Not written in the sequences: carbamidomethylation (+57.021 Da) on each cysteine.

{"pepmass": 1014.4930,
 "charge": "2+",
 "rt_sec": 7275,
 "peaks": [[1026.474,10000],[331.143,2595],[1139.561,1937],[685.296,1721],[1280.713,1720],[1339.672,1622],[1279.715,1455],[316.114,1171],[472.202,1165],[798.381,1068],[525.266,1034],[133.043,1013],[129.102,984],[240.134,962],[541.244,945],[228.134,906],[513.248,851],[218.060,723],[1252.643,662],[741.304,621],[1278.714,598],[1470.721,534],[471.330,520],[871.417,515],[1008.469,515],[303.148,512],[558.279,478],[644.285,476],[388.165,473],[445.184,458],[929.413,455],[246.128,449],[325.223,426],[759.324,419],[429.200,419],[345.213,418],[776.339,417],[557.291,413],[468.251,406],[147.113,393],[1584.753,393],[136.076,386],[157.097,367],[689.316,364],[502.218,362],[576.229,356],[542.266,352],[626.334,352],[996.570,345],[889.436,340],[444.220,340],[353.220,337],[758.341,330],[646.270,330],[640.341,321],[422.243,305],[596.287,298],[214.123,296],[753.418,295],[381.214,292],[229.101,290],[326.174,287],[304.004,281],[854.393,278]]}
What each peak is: 147.113: y1 +K | 381.214: y3 +SF | 468.251: y4 +S | 525.266: y5 +G | 685.296: y6 +C | 798.381: y7 +L | 929.413: y8 +M | 1026.474: y9 +P | 1139.561: y10 +I | 1252.643: y11 +L | 1339.672: y12 +S | 1470.721: y13 +M | 1584.753: y14 +N | 331.143: b3 +IGC | 444.220: b4 +L | 558.279: b5 +N | 689.316: b6 +M | 776.339: b7 +S | 889.436: b8 +L | 129.102: y1-H2O | 1008.469: y9-H2O | 541.244: b5-NH3 | 758.341: b7-H2O | 759.324: b7-NH3 | 871.417: b8-H2O | 303.148: a3 | 218.060: internal-GC | 228.134: internal-LN | 229.101: internal-PM | 388.165: internal-CLN | 445.184: internal-GCLN | 502.218: internal-PMLC | 646.270: internal-PMLCGS | 133.043: immonium C(cam)
Peptide call: IGCLNMSLIPMLCGSSFK (confident)
Modifications: only the fixed ones; Elemental formula: C87H146N22O25S4; Calculated mass: 2026.9712 Da; Mass error: +0.1 ppm; Bond coverage: 14 of 17; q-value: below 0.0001; Protein match: Elongation factor G (fusA, A0AAI8MNR2); Observed mass: 2026.971 Da

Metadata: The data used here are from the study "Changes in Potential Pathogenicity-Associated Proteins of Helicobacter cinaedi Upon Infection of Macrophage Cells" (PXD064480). The sample derives from Helicobacter cinaedi CCUG 18818 = ATCC BAA-847. Digestion was done with trypsin. The mass spectrometer was Q Exactive HF.